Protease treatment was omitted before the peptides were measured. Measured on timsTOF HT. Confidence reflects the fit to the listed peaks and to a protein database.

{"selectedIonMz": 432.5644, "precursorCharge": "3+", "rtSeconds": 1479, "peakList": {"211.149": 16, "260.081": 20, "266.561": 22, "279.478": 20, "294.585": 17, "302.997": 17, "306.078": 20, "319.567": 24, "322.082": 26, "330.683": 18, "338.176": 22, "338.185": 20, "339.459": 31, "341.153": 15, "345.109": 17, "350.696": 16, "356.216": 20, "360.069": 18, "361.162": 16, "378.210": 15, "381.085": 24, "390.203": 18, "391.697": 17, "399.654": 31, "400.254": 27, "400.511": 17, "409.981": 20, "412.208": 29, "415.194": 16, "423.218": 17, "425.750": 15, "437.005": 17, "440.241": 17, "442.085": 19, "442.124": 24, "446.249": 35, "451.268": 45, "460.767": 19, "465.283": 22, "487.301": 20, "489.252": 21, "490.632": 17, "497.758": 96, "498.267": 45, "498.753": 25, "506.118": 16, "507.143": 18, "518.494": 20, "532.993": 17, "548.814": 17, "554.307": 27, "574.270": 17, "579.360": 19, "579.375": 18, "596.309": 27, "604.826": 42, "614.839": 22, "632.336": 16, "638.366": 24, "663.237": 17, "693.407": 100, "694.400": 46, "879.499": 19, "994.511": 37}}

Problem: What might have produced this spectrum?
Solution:
- STIDWNKLYR, probability 99%

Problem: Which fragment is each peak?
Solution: 338.185 is y2 | 423.218 is b7^2 | 440.241 is y6^2 | 451.268 is y3 | 489.252 is y7-NH3^2 | 497.758 is y7^2 | 554.307 is y8^2 | 579.360 is y4 | 596.309 is y9-NH3^2 | 604.826 is y9^2 | 693.407 is y5 | 879.499 is y6 | 994.511 is y7

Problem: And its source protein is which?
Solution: Ribosomal protein S6 kinase alpha-1 (Rps6ka1, P18653), residues 311 to 320; number of other genes with the same peptide: 1.

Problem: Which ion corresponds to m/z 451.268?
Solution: The ion y3 gives the peak at m/z 451.268; it corresponds to the last 3 residues (LYR), charge 1+.

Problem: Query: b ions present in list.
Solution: b7.

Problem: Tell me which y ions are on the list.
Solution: y2, y3, y4, y5, y6, y7, y8 and y9.